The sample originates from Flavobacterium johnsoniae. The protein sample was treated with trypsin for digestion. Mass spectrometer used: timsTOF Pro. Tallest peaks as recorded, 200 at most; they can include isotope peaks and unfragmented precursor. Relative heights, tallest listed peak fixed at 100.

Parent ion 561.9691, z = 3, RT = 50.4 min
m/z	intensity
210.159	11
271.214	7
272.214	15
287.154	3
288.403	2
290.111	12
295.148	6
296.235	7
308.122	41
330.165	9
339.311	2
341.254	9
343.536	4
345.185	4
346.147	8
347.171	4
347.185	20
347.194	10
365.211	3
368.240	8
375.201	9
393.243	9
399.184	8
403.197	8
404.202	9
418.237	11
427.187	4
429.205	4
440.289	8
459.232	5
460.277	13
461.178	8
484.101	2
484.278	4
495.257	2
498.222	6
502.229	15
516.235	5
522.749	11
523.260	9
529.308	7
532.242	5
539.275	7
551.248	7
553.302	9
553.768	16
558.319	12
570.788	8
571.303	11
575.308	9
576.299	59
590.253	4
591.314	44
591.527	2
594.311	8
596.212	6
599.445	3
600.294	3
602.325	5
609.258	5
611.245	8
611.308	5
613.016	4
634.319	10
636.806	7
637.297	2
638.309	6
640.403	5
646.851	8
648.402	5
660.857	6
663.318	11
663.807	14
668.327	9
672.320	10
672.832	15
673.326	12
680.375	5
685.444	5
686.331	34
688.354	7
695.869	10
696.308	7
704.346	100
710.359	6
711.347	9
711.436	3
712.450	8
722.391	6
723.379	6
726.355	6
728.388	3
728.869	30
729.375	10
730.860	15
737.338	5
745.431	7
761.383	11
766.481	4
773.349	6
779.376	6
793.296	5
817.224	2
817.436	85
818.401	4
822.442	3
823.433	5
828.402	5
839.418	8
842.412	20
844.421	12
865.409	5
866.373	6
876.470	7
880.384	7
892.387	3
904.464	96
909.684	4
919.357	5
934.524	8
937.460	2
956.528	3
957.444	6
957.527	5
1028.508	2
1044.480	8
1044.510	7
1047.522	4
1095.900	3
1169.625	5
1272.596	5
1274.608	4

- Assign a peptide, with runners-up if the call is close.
    KVLADLAMNHPEAFK | almost certain, 99%

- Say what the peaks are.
  591.314 y(5), 728.869 y(13)(2+), 842.412 y(7), 663.807 y(12)-NH3(2+), 663.318 y(12)-H2O(2+), 210.159 b(2)-H2O, 522.749 y(9)(2+), 695.869 b(13)(2+), 672.320 y(12)(2+), 729.375 y(13)(2+) M+1, 711.347 y(6)-NH3, 341.254 b(3), 1044.480 y(9), 636.806 y(11)(2+), 710.359 y(6)-H2O, 640.403 b(6), 1272.596 y(11), 711.436 b(7), 287.154 y(5)-H2O(2+), 956.528 b(9)
Looks chimeric with: GYSIEDLAEK, 2+, precursor 562.78. Ions: 308.122 b(3), 347.194 y(3), 460.277 y(4), 704.346 y(6), 904.464 y(8)